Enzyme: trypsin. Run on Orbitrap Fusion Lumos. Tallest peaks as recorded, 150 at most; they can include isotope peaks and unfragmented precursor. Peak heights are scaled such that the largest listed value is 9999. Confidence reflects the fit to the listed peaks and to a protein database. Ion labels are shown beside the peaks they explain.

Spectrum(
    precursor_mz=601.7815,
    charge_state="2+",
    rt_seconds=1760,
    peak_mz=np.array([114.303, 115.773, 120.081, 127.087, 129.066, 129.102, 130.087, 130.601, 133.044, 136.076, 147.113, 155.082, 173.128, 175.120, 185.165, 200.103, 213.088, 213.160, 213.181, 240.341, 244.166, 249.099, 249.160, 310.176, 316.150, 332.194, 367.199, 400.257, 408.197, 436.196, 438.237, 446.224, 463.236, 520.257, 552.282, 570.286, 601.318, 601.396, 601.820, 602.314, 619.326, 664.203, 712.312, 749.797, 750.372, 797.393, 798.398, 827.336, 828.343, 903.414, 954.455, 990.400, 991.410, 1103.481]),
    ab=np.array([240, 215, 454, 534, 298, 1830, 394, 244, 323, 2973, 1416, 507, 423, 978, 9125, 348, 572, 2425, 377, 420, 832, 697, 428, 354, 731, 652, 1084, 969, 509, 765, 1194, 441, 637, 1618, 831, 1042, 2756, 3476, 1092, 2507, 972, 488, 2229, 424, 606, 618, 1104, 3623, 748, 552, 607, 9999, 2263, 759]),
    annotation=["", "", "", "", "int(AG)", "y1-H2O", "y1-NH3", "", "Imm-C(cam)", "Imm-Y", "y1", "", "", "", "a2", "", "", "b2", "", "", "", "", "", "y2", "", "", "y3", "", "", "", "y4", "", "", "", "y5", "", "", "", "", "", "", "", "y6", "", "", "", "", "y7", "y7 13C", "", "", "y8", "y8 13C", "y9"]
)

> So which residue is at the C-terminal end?
Lysine (K)

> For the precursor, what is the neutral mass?
Computed: 1201.548 Da. Method: (m/z − 1.00728) × 2.

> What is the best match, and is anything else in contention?
VIYDC[Carbamidomethyl]NAGYK (high, 99%)

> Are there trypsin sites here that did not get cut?
Zero missed sites.

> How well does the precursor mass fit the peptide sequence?
Calculation gives m/z 601.7792, hence an error of +3.9 ppm.

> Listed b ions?
b2.